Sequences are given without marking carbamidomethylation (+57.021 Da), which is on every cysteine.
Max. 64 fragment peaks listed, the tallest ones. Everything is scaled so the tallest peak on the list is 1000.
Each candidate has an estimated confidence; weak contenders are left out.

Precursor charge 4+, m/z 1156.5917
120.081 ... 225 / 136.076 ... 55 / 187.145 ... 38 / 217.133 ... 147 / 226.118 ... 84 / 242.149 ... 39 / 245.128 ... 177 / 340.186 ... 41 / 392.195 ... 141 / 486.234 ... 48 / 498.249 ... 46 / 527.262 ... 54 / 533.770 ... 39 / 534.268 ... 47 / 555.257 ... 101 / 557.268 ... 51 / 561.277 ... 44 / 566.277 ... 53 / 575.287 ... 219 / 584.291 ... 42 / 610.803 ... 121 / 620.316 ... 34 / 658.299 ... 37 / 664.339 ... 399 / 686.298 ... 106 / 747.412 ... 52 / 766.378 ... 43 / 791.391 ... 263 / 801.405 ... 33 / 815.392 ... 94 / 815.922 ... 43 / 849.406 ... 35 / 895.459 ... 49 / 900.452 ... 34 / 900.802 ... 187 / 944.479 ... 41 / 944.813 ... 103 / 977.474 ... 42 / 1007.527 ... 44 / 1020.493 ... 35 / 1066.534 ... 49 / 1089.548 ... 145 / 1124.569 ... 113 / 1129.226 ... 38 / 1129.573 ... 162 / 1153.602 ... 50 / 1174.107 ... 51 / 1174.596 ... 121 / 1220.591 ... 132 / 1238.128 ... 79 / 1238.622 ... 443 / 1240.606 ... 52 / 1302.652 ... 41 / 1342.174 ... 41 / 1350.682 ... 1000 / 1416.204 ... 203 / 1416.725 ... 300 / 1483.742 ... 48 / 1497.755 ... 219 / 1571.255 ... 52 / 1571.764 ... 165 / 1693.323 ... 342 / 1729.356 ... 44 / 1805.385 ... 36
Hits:
#1 IQHADVPSFATAPFFYMPQQVAYTLLWPLRDLDTGEEVTR: 90%
Mods: none | Formula: C214H316N52O61S | Error: +9.4 ppm | Bonds covered: 17 of 39 | Protein: Tubulin--tyrosine ligase-like protein 12 (TTLL12, Q14166) | Protein positions: 201-240 | Taxon: Homo sapiens | Neutral mass: 4622.338 Da | Order not fixed by the main ion series: I1-Q2, H3-V6, P7-F9, P13-F14, P18-Q19, A22-Y23, T24-L25, L26-D33, T34-T39
Assignments: 120.081 Imm-F | 136.076 Imm-Y | 217.133 int PF-CO | 226.118 int PQ | 242.149 b2 | 245.128 int PF | 392.195 int PFF | 498.249 b9++ | 533.770 b10++ | 534.268 b10++ isotope | 555.257 int PFFY | 575.287 b11-H2O++ | 584.291 b11++ | 610.803 b12-H2O++ | 664.339 b6 | 686.298 int PFFYM | 791.391 y7 | 815.392 b15++ | 900.452 y15++ | 900.802 y23+++ | 944.479 y24+++ | 944.813 y24+++ isotope | 977.474 b9-H2O | 1007.527 y17++ | 1066.534 b10 | 1124.569 y19++ | 1129.226 y28+++ | 1174.107 y20++ | 1220.591 b12-H2O | 1238.128 y21++ | 1238.622 b12 | 1342.174 y23-NH3++ | 1350.682 y23++ | 1416.204 y24++ | 1483.742 b39+++ | 1497.755 y25++ | 1571.255 y26++ | 1571.764 y26++ isotope | 1693.323 y28++

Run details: Sample source (organism): Homo sapiens. Experimental condition: strain: HCT116; material: cells; medium: SILAC RPMI 1640 with dialysed fetal bovine serum; method: triple SILAC, Q Exactive DDA Top12 proteome. Digestion enzyme: trypsin. How were the ions fragmented? By HCD.